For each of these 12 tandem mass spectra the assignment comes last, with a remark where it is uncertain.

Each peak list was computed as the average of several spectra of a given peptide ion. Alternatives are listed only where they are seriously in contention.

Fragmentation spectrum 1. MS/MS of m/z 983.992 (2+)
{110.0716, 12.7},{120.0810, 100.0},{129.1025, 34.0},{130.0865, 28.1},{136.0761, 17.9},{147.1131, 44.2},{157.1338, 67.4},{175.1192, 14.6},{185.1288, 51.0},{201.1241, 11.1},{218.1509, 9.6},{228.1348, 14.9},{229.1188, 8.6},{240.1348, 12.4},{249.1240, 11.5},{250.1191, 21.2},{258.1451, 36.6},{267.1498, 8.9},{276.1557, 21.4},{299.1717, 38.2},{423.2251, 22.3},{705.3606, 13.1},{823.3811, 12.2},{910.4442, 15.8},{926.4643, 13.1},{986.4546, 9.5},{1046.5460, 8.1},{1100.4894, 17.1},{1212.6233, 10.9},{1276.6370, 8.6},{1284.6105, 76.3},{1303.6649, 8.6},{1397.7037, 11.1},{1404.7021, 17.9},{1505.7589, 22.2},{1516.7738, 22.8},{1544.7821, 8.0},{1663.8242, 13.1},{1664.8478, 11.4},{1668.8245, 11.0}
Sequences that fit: {"ALNYTTEQILDLFFEK with a sodium ion in place of a proton (+21.982 Da) (unlocalised)": "99%"}
Fragment assignments:
ion	m/z
imm(F)	120.0810
b11	1284.6105
a2	157.1338
b2	185.1288
y1	147.1131
b3	299.1717
y2-H2O	258.1451
y1-H2O	129.1025
y1-NH3	130.0865
a13	1516.7738
y3	423.2251
y12	1505.7589
y2	276.1557
y11	1404.7021
imm(Y)	136.0761
int. LN	228.1348
b12	1397.7037
y13	1668.8245
y10	1303.6649
y8	1046.5460
b13	1544.7821

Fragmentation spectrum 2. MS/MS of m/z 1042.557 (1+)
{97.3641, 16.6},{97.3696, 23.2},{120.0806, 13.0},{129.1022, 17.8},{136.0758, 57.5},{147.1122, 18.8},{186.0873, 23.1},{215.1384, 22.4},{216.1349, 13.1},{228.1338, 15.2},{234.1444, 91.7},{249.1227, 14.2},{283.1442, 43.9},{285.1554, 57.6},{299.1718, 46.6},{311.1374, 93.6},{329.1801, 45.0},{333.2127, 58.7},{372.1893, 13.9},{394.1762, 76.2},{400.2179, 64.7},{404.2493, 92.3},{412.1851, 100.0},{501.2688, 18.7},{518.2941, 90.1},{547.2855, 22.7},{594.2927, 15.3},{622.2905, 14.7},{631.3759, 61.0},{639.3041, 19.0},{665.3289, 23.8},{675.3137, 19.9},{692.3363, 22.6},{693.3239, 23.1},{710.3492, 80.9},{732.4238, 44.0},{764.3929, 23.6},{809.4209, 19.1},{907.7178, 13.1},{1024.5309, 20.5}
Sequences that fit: {"YFTLNAVSK": "99%"}
Calculated monoisotopic mass: 1041.5495 Da
Stretches of unproven order: Y1-F2
Fragment assignments:
ion	m/z
b3	412.1851
b2	311.1374
y4	404.2493
y2	234.1444
y5	518.2941
b6	710.3492
int. TLNA	400.2179
y6	631.3759
y3	333.2127
int. NAV	285.1554
imm(Y)	136.0758
int. LNA	299.1718
int. TLN	329.1801
y7	732.4238
a2	283.1442
int. NA	186.0873
b6-NH3	693.3239
b6-H2O	692.3363
int. TL	215.1384
b7	809.4209
y1	147.1122
y5-NH3	501.2688
y1-H2O	129.1022
int. LN	228.1338
b5-NH3	622.2905
int. FT	249.1227
int. NAVS	372.1893
y2-H2O	216.1349
imm(F)	120.0806

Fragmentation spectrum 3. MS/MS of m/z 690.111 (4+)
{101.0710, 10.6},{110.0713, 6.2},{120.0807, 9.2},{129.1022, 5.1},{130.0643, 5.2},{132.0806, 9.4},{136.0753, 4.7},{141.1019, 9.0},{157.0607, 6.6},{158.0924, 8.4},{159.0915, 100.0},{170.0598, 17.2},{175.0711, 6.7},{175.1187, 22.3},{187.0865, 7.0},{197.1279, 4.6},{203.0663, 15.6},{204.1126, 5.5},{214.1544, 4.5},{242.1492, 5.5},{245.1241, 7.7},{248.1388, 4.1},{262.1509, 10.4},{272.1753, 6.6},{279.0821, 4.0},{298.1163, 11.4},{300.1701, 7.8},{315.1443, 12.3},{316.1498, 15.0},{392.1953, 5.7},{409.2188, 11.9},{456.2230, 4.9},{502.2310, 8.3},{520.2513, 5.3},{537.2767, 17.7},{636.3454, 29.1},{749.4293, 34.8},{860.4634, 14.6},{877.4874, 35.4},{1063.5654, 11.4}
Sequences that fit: {"WRQQVQAPGEAKSDLWQLVQFSR": "90%"}
Calculated monoisotopic mass: 2756.4147 Da
Stretches of unproven order: W1-L15
Fragment assignments:
ion	m/z
imm(W)	159.0915
y7	877.4874
y6	749.4293
y5	636.3454
y1	175.1187
y4	537.2767
int. SD	203.0663
int. SDL	316.1498
y7-NH3	860.4634
int. WQ	315.1443
y3	409.2188
y8	1063.5654
imm(Q)	101.0710
y2	262.1509
imm(F)	120.0807
y1-NH3	158.0924
int. SDLW	502.2310
int. LW	300.1701
y2-NH3	245.1241
int. SD-CO	175.0711
int. LW-CO	272.1753
y3-NH3	392.1953
int. QL	242.1492
y4-NH3	520.2513
int. QL-CO	214.1544

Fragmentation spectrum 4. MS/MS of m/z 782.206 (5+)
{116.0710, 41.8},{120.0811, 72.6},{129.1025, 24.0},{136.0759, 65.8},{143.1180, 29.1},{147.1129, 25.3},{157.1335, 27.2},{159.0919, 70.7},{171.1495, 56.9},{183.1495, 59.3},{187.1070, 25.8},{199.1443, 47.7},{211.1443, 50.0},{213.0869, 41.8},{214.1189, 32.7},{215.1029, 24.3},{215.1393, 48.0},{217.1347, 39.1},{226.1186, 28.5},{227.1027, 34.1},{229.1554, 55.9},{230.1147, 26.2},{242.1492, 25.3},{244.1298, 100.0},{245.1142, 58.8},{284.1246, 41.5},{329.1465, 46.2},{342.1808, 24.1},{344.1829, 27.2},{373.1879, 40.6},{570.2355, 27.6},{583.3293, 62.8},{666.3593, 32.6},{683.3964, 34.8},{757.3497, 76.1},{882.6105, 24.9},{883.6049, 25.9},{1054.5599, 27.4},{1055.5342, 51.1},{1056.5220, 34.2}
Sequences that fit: {"VVAAAIEQNYDERGIVWPDAIAPFQVAILPMNMHK": "60%", "something else": "40%"}
Fragment assignments:
ion	m/z
y6	757.3497
imm(F)	120.0811
imm(W)	159.0919
imm(Y)	136.0759
a2	171.1495
b19-NH3^2	1055.5342
b2	199.1443
int. PDA	284.1246
int. PFQ	373.1879
int. AAA	214.1189
y9	1054.5599
y1	147.1129
int. VAA	242.1492
int. LPM	342.1808
y1-H2O	129.1025

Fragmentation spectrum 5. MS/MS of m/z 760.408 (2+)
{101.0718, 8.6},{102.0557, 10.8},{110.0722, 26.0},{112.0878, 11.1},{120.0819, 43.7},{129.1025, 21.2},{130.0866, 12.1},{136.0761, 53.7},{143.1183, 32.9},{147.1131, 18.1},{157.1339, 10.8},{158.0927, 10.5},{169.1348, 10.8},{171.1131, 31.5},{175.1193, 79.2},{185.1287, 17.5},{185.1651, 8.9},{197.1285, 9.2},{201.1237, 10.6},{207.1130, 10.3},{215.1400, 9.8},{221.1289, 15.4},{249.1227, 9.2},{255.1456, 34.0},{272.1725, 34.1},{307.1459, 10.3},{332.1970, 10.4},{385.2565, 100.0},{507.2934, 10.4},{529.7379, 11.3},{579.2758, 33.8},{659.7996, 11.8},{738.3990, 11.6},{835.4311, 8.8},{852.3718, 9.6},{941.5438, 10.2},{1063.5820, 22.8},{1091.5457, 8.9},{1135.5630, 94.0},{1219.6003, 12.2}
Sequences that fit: {"AVITGDVTQIDLPR, carrying a sodium ion in place of a proton (+21.982 Da) at an undetermined site": "90%"}
Fragment assignments:
ion	m/z
b11	1135.5630
y1	175.1193
y2	272.1725
y2-NH3	255.1456
b6	579.2758
a2	143.1183
b2	171.1131
y11-NH3	1219.6003
imm(R-NH3)	112.0878
int. VT	201.1237
y1-NH3	158.0927
y8	941.5438
int. IT	215.1400
int. IT-H2O	197.1285
imm(Q)	101.0718

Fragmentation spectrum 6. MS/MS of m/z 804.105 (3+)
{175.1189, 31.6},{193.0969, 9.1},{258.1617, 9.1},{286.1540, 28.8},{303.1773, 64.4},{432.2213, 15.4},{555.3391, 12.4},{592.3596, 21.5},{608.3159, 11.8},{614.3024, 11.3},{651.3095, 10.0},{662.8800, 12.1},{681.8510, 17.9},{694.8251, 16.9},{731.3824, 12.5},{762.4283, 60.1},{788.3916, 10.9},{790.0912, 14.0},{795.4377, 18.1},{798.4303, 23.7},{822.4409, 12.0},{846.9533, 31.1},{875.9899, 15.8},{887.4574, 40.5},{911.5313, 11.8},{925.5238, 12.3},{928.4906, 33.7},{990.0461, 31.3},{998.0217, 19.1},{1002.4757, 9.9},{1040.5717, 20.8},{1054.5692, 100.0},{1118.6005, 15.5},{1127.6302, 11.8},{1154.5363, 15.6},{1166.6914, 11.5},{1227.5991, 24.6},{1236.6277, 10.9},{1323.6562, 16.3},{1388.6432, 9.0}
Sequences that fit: {"VWIRYPIVRPQDVQVEEQR": "99%"}
Calculated monoisotopic mass: 2409.2917 Da
Stretches of unproven order: V1-W2, I3-R4, I7-R9, P10-Q11
Fragment assignments:
ion	m/z
b17^2	1054.5692
y2	303.1773
b12^2	762.4283
y7	887.4574
y15^2	928.4906
y1	175.1189
b16^2	990.0461
y14^2	846.9533
b2	286.1540
y10	1227.5991
y13^2	798.4303
b9^2	592.3596
y16-NH3^2	998.0217
b14^2	875.9899
b18^2	1118.6005
y3	432.2213
b4	555.3391
b15^2	925.5238
b9-NH3	1166.6914
y10^2	614.3024
y6	788.3916
y8	1002.4757
a2	258.1617

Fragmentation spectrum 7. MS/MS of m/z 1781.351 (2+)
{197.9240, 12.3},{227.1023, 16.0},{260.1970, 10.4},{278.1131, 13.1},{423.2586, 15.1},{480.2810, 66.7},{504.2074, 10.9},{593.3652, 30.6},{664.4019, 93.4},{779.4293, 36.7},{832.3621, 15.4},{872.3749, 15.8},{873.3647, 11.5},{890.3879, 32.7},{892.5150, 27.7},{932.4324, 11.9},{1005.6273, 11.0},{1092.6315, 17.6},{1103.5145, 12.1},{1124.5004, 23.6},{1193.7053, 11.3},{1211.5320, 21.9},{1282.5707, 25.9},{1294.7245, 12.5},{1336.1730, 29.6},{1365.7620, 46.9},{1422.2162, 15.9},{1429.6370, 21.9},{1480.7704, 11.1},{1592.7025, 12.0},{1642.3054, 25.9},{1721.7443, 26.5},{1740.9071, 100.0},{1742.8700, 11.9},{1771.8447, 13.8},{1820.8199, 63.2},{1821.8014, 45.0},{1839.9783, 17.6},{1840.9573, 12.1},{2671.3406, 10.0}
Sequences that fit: {"YN[Deamidated]PEVDTAPHSAFYEVPYDATTSLLDALGYIK": "99%"}
Calculated monoisotopic mass: 3560.6875 Da
Stretches of unproven order: Y1-N2, P3-D6, T7-A8, P9-E15, P17-D19, S23-L24, I31-K32
Fragment assignments:
ion	m/z
y16	1740.9071
y6	664.4019
y4	480.2810
y13	1365.7620
b16	1821.8014
y7	779.4293
y5	593.3652
y24^2	1336.1730
y8	892.5150
y30^2	1642.3054
y17	1839.9783
y10	1092.6315
int. PE	227.1023
y26^2	1422.2162
y3	423.2586
y12	1294.7245
y17 iso1	1840.9573
b8-H2O	873.3647
y2	260.1970
y24	2671.3406

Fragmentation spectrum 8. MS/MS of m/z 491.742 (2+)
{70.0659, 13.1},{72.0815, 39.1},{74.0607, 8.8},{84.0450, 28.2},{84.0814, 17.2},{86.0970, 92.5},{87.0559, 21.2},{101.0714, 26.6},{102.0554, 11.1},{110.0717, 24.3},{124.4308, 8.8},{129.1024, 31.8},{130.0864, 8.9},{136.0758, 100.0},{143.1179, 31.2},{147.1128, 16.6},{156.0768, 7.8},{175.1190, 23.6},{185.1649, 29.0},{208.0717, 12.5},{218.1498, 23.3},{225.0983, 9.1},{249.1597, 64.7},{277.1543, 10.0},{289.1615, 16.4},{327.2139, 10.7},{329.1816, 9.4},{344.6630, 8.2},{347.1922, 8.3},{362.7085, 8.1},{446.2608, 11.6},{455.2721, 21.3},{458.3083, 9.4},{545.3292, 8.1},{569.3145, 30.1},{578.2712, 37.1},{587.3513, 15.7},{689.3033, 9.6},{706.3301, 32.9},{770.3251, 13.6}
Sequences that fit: {"YLQGSQMR": "90%"}
Calculated monoisotopic mass: 981.4702 Da
Stretches of unproven order: Y1-L2, G4-M7
Fragment assignments:
ion	m/z
imm(Y)	136.0758
imm(L/I)	86.0970
a2	249.1597
y5	578.2712
y6	706.3301
imm(Q-NH3)	84.0450
imm(Q)	101.0714
y1	175.1190
b2	277.1543
y6-NH3	689.3033
y6-H2O^2	344.6630

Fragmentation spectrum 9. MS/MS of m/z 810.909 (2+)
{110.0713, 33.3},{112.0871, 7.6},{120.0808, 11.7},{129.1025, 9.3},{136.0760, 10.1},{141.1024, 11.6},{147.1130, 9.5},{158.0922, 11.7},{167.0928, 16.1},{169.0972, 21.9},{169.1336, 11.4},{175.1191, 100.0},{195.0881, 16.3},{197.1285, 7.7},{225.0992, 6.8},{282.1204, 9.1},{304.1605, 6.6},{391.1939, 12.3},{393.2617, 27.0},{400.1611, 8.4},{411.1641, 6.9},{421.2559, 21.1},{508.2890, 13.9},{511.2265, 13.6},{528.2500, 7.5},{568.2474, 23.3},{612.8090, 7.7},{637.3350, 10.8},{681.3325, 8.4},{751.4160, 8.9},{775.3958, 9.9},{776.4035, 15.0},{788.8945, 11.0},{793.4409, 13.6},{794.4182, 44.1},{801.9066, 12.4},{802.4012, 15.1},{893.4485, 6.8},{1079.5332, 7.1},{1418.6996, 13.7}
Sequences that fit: {"APVEQWSAGATGLGVR with a sodium ion in place of a proton (+21.982 Da); the site is not settled": "60%", "something else": "40%"}
Fragment assignments:
ion	m/z
y1	175.1191
b2	169.0972
prec-NH3^2	802.4012
prec-H2O^2	801.9066
y1-NH3	158.0922
a2	141.1024
y15^2	775.3958
imm(R-NH3)	112.0871

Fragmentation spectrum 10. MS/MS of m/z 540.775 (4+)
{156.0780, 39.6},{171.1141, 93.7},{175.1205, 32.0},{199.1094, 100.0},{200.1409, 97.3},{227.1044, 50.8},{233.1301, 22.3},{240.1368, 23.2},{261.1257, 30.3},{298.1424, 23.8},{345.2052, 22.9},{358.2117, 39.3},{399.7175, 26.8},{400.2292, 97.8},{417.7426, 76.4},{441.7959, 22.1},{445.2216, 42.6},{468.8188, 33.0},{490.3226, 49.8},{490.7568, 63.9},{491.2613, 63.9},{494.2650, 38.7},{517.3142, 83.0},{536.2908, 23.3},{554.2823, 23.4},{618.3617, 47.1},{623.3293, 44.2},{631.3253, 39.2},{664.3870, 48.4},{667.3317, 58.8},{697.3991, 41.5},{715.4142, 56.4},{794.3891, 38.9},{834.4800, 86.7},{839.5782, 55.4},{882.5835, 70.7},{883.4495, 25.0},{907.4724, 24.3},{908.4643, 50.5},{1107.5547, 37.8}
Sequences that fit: {"YKKPYFPEAELYHFAEK": "90%"}
Calculated monoisotopic mass: 2159.0728 Da
Stretches of unproven order: Y1-P4, Y5-F6, P7-E8, A9-E10, F14-K17
Fragment assignments:
ion	m/z
b4	517.3142
y11^2	667.3317
y11^3	445.2216
y5	631.3253
y6	794.3891
y4	494.2650
y9	1107.5547
y7	907.4724
int. PEA	298.1424
y9^2	554.2823
int. KPYF	536.2908

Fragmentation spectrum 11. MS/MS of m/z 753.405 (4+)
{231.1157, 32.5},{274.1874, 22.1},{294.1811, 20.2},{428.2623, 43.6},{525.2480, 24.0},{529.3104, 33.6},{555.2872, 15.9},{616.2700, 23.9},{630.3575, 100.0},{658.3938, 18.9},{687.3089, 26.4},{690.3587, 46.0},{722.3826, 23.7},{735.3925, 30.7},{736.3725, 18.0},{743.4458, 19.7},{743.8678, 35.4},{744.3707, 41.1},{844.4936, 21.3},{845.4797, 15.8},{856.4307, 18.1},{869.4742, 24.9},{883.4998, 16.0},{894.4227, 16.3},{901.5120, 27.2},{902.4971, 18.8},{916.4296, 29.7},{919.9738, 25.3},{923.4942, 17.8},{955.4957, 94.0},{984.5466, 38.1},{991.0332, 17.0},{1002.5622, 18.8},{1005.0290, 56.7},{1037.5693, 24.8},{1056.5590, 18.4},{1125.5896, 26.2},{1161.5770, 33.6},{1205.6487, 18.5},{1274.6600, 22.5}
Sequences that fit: {"VVPNDREITM[Oxidation]RELTPAAVTGTLTTPVGR": "90%"}
Calculated monoisotopic mass: 3009.5917 Da
Stretches of unproven order: V1-I8, T9-A16, P25-R28
Fragment assignments:
ion	m/z
y6	630.3575
b17^2	955.4957
b18^2	1005.0290
y4	428.2623
y10-H2O	984.5466
y5	529.3104
y9	901.5120
b21-H2O^2	1125.5896
b16^2	919.9738
y8	844.4936
y7	743.4458
y10	1002.5622
b8	923.4942
y9-H2O	883.4998

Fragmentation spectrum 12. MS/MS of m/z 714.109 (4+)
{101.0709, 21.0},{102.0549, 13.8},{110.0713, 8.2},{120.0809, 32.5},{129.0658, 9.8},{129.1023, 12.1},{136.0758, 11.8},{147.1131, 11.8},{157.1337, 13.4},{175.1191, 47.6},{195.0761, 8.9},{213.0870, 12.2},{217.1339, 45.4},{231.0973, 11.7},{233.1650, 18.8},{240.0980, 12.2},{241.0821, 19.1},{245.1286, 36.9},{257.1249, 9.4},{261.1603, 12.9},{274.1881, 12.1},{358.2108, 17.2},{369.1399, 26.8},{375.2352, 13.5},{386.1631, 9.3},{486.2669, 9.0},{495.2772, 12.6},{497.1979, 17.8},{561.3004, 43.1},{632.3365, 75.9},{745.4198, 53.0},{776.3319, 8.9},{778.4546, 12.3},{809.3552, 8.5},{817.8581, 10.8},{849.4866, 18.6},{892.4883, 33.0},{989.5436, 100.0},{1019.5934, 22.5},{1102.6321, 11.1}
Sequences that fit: {"EEQQVAESIALTDDTLVPFLAGETVR and a sodium ion in place of a proton (+21.982 Da), position not fixed by the fragments": "90%"}
Fragment assignments:
ion	m/z
y9	989.5436
y6	632.3365
y7	745.4198
y1	175.1191
int. PF-CO	217.1339
y5	561.3004
int. PF	245.1286
y8	892.4883
imm(F)	120.0809
b3-H2O	369.1399
imm(Q)	101.0709
b2-H2O	241.0821
int. FL-CO	233.1650
b4-H2O	497.1979
y3-NH3	358.2108
a1	102.0549
y3	375.2352
int. FL	261.1603
y9^2	495.2772
y2	274.1881
a2	231.0973
int. AG	129.0658
int. QQ	257.1249
int. EQQ	386.1631
y4-H2O	486.2669

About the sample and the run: Source species: Escherichia coli. Acquired with HCD fragmentation.